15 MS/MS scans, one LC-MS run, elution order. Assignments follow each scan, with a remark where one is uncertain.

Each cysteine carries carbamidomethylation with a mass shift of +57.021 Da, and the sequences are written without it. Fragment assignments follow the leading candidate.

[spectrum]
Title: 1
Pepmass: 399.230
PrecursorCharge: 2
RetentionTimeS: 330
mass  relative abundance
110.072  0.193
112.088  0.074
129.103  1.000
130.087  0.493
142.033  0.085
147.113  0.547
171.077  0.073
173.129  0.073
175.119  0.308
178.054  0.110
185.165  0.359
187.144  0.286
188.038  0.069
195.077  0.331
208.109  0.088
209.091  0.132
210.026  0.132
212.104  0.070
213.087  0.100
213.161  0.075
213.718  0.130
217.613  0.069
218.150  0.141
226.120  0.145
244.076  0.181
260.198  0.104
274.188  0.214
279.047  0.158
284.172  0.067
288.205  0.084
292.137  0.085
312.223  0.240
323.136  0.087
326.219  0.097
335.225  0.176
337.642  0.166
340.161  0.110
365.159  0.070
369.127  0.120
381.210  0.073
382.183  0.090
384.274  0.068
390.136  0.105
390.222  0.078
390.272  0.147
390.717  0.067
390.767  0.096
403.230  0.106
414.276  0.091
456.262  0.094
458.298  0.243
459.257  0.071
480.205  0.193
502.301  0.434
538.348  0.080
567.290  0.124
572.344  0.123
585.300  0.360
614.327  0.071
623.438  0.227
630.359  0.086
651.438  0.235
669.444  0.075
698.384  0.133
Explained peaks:
147.113: y1
284.172: y2
456.262: y4
585.300: y5
698.384: y6
213.161: b2
129.103: y1-H2O
130.087: y1-NH3
567.290: y5-H2O
185.165: a2
390.222: precursor-H2O++
390.717: precursor-NH3++
110.072: immonium H
ID: VIEATHK - strong

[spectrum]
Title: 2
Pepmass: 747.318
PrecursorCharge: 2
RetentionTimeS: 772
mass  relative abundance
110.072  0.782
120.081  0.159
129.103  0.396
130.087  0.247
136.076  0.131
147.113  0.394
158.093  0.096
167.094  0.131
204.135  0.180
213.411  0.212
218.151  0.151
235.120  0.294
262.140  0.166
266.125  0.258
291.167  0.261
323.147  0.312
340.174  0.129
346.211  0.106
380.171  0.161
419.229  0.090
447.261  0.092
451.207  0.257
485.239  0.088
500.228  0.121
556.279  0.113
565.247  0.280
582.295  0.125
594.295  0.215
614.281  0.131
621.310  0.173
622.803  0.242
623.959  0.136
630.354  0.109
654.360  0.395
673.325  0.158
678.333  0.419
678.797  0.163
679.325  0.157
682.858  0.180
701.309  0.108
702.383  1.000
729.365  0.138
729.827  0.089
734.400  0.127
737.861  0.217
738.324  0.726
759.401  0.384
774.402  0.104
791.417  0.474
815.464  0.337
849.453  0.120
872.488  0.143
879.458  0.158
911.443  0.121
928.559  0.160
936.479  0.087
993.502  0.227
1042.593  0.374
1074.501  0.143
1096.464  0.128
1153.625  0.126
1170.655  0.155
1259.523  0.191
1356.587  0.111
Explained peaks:
147.113: y1
262.140: y2
1096.464: y9
1259.523: y10
1356.587: y11
678.797: y11++
235.120: b2
129.103: y1-H2O
130.087: y1-NH3
380.171: b3-H2O
738.324: precursor-H2O++
110.072: immonium H
120.081: immonium F
136.076: immonium Y
ID: HPYDNNTNFEDK - strong

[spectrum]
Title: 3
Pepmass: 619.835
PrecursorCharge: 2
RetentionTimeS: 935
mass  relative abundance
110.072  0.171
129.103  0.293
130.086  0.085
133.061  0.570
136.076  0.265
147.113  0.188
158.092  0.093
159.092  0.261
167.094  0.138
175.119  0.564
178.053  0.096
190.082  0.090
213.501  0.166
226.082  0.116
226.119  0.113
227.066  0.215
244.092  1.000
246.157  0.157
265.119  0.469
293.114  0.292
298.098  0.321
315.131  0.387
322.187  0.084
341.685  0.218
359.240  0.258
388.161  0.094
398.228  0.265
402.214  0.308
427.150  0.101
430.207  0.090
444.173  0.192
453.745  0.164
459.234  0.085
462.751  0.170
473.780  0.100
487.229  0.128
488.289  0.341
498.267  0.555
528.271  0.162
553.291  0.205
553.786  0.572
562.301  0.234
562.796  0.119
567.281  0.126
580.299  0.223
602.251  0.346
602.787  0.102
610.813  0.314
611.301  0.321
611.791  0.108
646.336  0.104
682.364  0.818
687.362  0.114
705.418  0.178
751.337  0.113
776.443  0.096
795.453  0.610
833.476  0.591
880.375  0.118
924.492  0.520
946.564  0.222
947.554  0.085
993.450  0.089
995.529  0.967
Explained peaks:
147.113: y1
705.418: y6
776.443: y7
833.476: y8
946.564: y9
473.780: y9++
293.114: b2
129.103: y1-H2O
130.086: y1-NH3
265.119: a2
136.076: immonium Y
ID: EYLGATTDKIK - strong

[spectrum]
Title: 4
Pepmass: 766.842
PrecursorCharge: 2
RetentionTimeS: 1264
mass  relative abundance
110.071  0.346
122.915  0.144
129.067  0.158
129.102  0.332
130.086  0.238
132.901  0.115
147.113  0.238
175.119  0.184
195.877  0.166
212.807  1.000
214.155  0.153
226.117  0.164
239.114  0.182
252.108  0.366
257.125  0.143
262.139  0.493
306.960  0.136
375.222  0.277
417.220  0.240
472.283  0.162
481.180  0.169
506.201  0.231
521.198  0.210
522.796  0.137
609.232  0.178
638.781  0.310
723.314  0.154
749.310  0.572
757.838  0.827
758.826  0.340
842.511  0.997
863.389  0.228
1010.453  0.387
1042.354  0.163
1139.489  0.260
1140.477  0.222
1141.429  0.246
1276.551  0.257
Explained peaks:
147.113: y1
262.139: y2
375.222: y3
863.389: y7
1010.453: y8
1139.489: y9
1276.551: y10
638.781: y10++
257.125: b2
129.102: y1-H2O
130.086: y1-NH3
239.114: b2-H2O
506.201: b4-NH3
1042.354: b8-NH3
521.198: b8-H2O++
1141.429: b9-NH3
757.838: precursor-H2O++
110.071: immonium H
ID: QQHEFDNCVLDK - very strong

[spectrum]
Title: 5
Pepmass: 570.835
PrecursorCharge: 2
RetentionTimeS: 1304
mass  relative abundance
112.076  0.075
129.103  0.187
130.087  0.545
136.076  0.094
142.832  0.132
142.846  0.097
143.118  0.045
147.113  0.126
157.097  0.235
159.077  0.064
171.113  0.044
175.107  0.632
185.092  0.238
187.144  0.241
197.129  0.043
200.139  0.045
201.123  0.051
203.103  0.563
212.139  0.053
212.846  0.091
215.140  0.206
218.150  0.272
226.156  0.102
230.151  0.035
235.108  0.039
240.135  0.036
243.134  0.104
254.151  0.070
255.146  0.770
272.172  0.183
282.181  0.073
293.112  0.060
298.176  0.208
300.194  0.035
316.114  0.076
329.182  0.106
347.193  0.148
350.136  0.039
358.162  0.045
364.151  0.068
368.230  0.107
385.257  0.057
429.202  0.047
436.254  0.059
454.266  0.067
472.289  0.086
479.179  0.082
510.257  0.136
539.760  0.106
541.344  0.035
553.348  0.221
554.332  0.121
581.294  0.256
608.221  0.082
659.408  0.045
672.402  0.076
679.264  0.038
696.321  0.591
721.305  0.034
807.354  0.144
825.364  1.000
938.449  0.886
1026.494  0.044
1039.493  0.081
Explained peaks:
147.113: y1
659.408: y6
240.135: b2
129.103: y1-H2O
130.087: y1-NH3
212.139: a2
ID: [Gln->pyro-Glu]-QKEIAEALKK - weak or GLQKELSLPR - weak
The fragments do not clearly separate these candidates.

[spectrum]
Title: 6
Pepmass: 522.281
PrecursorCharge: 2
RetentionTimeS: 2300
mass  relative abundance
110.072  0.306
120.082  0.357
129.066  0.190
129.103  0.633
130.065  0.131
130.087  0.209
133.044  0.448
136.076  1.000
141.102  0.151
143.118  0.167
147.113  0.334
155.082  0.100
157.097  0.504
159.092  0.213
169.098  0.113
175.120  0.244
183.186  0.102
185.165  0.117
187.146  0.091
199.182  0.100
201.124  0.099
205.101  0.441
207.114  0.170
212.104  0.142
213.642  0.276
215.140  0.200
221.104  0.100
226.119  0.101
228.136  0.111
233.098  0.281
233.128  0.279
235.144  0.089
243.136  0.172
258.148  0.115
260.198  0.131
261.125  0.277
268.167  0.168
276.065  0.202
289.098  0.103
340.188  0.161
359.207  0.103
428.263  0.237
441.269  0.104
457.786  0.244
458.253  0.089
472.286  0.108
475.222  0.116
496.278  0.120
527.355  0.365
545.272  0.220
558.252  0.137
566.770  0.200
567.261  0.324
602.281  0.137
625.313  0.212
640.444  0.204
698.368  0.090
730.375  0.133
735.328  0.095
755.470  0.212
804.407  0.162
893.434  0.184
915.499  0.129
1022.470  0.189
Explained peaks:
147.113: y1
260.198: y2
527.355: y5
640.444: y6
755.470: y7
915.499: y8
458.253: y8++
129.066: b2
289.098: b3
129.103: y1-H2O
130.087: y1-NH3
133.044: immonium C(cam)
ID: GACDLPAVLK - strong

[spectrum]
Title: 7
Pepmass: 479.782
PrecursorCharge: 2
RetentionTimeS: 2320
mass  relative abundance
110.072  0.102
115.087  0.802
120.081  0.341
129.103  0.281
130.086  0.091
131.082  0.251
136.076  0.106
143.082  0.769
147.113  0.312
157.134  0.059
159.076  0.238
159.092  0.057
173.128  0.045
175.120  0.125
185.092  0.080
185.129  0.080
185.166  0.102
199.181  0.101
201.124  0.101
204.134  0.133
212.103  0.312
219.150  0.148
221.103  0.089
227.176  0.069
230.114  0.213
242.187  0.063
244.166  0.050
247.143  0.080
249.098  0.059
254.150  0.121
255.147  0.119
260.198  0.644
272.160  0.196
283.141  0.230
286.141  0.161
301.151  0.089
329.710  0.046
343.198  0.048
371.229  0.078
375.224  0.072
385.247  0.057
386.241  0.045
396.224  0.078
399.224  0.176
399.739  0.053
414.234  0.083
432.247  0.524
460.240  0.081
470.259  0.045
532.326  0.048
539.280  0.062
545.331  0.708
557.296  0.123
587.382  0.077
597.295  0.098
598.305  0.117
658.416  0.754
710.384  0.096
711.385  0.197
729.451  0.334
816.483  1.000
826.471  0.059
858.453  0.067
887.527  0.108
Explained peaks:
147.113: y1
260.198: y2
375.224: y3
432.247: y4
545.331: y5
658.416: y6
329.710: y6++
729.451: y7
816.483: y8
887.527: y9
143.082: b2
230.114: b3
301.151: b4
414.234: b5
129.103: y1-H2O
130.086: y1-NH3
242.187: y2-H2O
399.739: y8-H2O++
212.103: b3-H2O
283.141: b4-H2O
396.224: b5-H2O
115.087: a2
386.241: a5
131.082: internal AS-CO
157.134: internal AL-CO
159.076: internal AS
185.129: internal AL
199.181: internal LL-CO
227.176: internal LL
254.150: internal SAL-H2O
272.160: internal SAL
286.141: internal LGD
343.198: internal ASAL
385.247: internal SALL
399.224: internal LLGD
ID: AASALLGDIK - very strong

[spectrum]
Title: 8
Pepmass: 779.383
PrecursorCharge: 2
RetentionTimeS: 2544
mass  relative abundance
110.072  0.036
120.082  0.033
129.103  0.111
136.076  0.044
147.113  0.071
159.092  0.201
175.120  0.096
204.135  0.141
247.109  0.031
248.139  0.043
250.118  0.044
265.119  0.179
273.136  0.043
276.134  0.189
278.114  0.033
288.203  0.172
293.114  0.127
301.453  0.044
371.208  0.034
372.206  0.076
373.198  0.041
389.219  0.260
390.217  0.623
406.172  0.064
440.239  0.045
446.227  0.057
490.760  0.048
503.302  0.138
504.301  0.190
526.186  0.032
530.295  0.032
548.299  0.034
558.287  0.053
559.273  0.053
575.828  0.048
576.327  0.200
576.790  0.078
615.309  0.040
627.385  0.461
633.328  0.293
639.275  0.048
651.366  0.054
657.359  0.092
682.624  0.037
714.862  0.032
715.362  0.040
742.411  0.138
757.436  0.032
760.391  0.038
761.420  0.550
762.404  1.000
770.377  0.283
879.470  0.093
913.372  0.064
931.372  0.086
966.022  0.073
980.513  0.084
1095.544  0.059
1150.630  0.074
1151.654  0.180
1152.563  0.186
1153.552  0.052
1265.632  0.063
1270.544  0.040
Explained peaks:
175.120: y1
288.203: y2
627.385: y5
742.411: y6
879.470: y7
440.239: y7++
980.513: y8
490.760: y8++
1095.544: y9
1152.563: y10
576.790: y10++
1265.632: y11
633.328: y11++
714.862: y12++
293.114: b2
931.372: b8
1270.544: b11
913.372: b8-H2O
265.119: a2
770.377: precursor-H2O++
110.072: immonium H
136.076: immonium Y
715.362: y12++ 13C
ID: EYLGDTHDPIEIR - very strong

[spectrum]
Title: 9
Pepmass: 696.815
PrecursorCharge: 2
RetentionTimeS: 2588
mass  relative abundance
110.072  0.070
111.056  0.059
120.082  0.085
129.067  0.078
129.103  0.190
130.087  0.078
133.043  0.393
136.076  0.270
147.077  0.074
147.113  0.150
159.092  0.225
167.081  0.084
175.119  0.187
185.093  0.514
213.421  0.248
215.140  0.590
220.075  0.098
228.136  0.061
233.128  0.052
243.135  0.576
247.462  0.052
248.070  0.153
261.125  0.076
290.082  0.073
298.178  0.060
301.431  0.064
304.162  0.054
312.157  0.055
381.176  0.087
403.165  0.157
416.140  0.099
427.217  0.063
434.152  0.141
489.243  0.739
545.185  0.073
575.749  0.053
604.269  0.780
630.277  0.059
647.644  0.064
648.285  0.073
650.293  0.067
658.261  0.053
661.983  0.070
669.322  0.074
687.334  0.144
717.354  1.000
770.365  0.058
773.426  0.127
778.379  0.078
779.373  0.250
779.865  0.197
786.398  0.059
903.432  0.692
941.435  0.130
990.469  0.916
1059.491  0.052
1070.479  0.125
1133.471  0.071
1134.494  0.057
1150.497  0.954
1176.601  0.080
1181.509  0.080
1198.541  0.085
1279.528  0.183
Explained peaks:
175.119: y1
304.162: y2
489.243: y4
604.269: y5
717.354: y6
903.432: y7
990.469: y8
1150.497: y9
575.749: y9++
1279.528: y10
243.135: b2
403.165: b3
1133.471: y9-NH3
658.261: b5-H2O
215.140: a2
220.075: internal CS-CO
248.070: internal CS
290.082: internal EC
416.140: internal CSW-H2O
434.152: internal CSW
133.043: immonium C(cam)
159.092: immonium W
ID: IECSWLDGQER - very strong

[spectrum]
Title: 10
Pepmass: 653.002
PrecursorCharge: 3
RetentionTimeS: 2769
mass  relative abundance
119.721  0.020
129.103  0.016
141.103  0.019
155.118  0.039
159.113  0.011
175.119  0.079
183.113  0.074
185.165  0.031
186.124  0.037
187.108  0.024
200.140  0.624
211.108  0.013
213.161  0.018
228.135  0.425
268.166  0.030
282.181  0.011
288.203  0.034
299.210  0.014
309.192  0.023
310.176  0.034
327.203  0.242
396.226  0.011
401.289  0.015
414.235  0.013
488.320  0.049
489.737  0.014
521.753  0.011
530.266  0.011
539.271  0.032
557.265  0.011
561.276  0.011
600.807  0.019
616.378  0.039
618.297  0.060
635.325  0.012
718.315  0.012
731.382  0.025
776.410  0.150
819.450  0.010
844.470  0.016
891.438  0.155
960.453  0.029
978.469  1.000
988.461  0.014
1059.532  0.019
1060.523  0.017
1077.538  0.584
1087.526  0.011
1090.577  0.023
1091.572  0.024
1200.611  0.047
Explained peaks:
175.119: y1
561.276: y6
618.297: y7
731.382: y8
844.470: y9
718.315: b6
521.753: b9++
ID: CSQDKVPNIALLGSGGGQR - strong

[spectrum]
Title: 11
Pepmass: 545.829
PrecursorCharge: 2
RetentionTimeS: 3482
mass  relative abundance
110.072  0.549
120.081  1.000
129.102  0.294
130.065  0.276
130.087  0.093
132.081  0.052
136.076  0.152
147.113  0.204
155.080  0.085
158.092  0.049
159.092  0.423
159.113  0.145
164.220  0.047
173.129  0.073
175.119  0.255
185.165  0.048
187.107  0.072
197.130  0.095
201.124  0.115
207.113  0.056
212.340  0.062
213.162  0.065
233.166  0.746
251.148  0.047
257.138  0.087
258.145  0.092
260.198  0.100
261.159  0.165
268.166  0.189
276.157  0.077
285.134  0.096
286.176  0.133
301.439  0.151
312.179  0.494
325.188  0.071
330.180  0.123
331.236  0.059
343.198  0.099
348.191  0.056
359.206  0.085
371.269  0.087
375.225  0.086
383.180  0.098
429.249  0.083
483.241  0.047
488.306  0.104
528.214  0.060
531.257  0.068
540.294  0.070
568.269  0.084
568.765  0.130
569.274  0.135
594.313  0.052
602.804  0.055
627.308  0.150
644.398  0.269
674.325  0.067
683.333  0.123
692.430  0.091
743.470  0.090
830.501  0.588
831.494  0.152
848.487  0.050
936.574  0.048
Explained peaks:
147.113: y1
276.157: y2
375.225: y3
488.306: y4
644.398: y6
743.470: y7
830.501: y8
261.159: b2
348.191: b3
129.102: y1-H2O
130.087: y1-NH3
258.145: y2-H2O
330.180: b3-H2O
429.249: b4-H2O
233.166: a2
343.198: internal SVGV
120.081: immonium F
ID: FLSVGVIVEK - very strong

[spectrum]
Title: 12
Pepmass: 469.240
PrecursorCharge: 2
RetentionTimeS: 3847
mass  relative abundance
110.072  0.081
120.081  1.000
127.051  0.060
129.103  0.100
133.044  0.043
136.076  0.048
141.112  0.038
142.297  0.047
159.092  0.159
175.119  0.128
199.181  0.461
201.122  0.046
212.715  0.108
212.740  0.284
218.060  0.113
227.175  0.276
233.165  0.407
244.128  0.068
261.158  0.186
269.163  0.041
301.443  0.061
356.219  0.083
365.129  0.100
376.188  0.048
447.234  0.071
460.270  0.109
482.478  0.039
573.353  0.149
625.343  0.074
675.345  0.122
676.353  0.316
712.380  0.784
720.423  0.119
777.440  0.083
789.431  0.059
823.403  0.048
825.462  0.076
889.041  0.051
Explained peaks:
175.119: y1
460.270: y3
573.353: y4
720.423: y5
777.440: y6
218.060: b2
365.129: b3
133.044: a1
120.081: immonium F
159.092: immonium W
ID: CGFLVWR - very strong

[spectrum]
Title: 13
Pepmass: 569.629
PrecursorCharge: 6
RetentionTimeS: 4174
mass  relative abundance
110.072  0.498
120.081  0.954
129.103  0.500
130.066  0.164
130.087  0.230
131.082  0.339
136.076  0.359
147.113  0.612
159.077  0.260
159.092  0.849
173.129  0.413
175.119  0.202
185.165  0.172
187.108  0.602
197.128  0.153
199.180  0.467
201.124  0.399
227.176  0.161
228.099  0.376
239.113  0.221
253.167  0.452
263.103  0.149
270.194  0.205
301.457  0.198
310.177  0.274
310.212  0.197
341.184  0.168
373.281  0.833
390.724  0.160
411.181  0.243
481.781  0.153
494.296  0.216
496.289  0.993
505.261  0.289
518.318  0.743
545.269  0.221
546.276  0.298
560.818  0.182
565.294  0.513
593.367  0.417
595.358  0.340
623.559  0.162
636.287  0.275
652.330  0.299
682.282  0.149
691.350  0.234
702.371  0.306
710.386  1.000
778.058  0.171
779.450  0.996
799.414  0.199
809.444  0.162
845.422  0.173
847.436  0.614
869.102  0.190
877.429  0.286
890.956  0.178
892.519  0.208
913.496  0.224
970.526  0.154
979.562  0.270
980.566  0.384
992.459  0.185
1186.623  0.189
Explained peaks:
147.113: y1
702.371: y6
1186.623: y10
847.436: y14++
565.294: y14+++
890.956: y15++
270.194: b2
496.289: b4
595.358: b5
710.386: b6
809.444: b7
129.103: y1-H2O
130.087: y1-NH3
253.167: b2-NH3
175.119: b3-H2O++
411.181: internal ICH
110.072: immonium H
ID: LRPEVDVICHIQATSPCLHPHHINEALQK - strong
Probably co-isolated: GTSLWVALYK, 2+, precursor 569.32. Ions: b2 159.077, y2 310.177, y4 494.296, b5 545.269, y5 593.367, y6 779.450, y8 979.562

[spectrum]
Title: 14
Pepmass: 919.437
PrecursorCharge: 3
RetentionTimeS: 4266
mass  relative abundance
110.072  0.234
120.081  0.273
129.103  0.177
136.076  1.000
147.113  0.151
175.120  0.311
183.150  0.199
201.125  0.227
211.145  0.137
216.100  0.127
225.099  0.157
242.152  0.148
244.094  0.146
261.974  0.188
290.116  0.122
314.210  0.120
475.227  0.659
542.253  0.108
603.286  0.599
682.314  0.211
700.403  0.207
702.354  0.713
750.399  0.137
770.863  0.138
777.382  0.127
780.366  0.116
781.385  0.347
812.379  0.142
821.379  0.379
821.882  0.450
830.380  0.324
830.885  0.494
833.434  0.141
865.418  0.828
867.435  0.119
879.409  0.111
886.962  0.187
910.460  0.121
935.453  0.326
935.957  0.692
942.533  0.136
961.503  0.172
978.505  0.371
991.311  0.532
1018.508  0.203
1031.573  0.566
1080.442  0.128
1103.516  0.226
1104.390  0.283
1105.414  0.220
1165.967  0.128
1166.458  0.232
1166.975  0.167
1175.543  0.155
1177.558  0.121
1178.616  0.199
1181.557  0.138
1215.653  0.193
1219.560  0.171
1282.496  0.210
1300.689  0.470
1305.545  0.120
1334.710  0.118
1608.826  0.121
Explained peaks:
147.113: y1
750.399: y6
1031.573: y9
1334.710: y12
833.434: y15++
244.094: b2
129.103: y1-H2O
1215.653: y11-H2O
216.100: a2
110.072: immonium H
120.081: immonium F
ID: NEPNNHAGPCVTMTTTPLAGFWVNK - strong

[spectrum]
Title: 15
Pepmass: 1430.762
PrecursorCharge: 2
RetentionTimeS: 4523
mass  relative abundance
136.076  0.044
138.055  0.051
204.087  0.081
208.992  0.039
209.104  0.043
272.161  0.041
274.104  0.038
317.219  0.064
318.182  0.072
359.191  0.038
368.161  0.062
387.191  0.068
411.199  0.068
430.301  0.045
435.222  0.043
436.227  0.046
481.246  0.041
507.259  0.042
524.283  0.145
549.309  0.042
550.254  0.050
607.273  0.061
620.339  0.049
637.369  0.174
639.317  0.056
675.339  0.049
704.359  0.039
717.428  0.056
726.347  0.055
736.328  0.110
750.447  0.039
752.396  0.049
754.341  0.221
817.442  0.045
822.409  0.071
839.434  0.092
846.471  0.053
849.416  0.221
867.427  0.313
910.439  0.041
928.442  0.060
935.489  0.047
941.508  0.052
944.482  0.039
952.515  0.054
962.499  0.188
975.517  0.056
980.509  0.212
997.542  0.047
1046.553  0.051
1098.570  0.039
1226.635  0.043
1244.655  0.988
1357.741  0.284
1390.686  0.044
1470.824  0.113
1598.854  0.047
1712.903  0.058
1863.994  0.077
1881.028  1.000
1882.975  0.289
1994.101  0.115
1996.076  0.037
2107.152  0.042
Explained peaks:
317.219: y3
430.301: y4
717.428: y6
846.471: y7
975.517: y8
1046.553: y9
1244.655: y11
1357.741: y12
1470.824: y13
1712.903: y15
1881.028: y17
1994.101: y18
997.542: y18++
2107.152: y19
274.104: b3
387.191: b4
550.254: b5
607.273: b6
754.341: b7
867.427: b8
980.509: b9
1390.686: b13
1226.635: y11-H2O
1863.994: y17-NH3
736.328: b7-H2O
849.416: b8-H2O
962.499: b9-H2O
359.191: a4
726.347: a7
839.434: a8
952.515: a9
272.161: internal TGL
318.182: internal GFL
368.161: internal YGF
411.199: internal PANQ
435.222: internal TGLY
481.246: internal LYGF
524.283: internal PANQI
637.369: internal PANQII
136.076: immonium Y
ID: DTGLYGFLLPANQIIPTAEETWLGLK - very strong

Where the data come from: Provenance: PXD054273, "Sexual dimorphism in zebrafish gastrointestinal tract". Species: Danio rerio. The sample: material: gastrointestinal tract. Protease used: trypsin. Instrument and fragmentation method: Q Exactive HF, HCD.